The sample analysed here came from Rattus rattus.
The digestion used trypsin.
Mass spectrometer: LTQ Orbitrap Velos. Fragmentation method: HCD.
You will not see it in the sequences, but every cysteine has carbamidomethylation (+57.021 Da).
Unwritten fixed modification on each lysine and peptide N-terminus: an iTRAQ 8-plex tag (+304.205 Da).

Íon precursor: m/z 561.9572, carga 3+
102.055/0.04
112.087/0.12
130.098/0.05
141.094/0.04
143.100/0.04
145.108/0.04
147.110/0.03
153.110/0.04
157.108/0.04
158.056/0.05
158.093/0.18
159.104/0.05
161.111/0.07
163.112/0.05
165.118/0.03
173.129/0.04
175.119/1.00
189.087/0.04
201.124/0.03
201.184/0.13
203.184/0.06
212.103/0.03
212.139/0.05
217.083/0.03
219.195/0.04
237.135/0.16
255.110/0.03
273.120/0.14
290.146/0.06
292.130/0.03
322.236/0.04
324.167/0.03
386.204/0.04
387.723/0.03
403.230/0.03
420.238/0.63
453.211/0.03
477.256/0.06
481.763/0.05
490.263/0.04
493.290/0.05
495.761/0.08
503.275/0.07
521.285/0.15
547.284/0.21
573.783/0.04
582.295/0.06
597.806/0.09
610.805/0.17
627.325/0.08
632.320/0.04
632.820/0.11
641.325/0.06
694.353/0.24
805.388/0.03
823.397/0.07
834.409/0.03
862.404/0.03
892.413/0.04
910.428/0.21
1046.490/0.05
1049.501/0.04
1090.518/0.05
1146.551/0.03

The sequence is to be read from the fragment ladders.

With m/z 561.9572 and charge 3+, the precursor has a neutral mass of 1682.850 Da.

y series, read from the C-terminus, beginning at water plus a proton (19.018):
y1 175.119: +156.101 = R
y2 290.146: +115.027 = D
y3 403.230: +113.084 = L/I
y4 490.263: +87.033 = S
y5 547.284: +57.021 = G
y6 694.353: +147.069 = F
y7 823.397: +129.044 = E
y8 910.428: +87.031 = S
Subtract the last y ion from the whole peptide (MH+): 773.43 = a gap that this step does not resolve

The b ions, taken from the N-terminus, build up from a proton (1.007):
b1 420.238: +419.231 = D with the terminal +304.21
b2 521.285: +101.047 = T

Across the two ladders, b 521.285 to the complement of y 910.428: 253.15 = a gap consistent with P + R

That gives DT[253.15]SEFGSLDR; these steps do not settle the rest. Leu and Ile weigh the same, so both are written L.

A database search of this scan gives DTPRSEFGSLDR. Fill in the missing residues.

The gap of 253.15 is PR, calculated 253.154.
Its calculated mass is 1682.853 Da, and the precursor gives 1682.850.

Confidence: 0.99
Fragment matches:
immonium E	102.055
immonium R-17	112.087
y1-18	157.108
y1-17	158.093
internal-SL-28	173.129
y1	175.119
internal-SE-28	189.087
internal-SL	201.124
internal-SE	217.083
y2-17	273.120
y2	290.146
internal-FGS	292.130
y3-17	386.204
b4^2	387.723
y3	403.230
b1	420.238
y4	490.263
a2	493.290
b6^2	495.761
b2-18	503.275
b2	521.285
y5	547.284
y10-17^2	573.783
y10^2	582.295
b8^2	597.806
b9-18^2	632.320
y11^2	632.820
b9^2	641.325
y6	694.353
y7-18	805.388
y7	823.397
y8-18	892.413
y8	910.428
y9-17	1049.501
y10-17	1146.551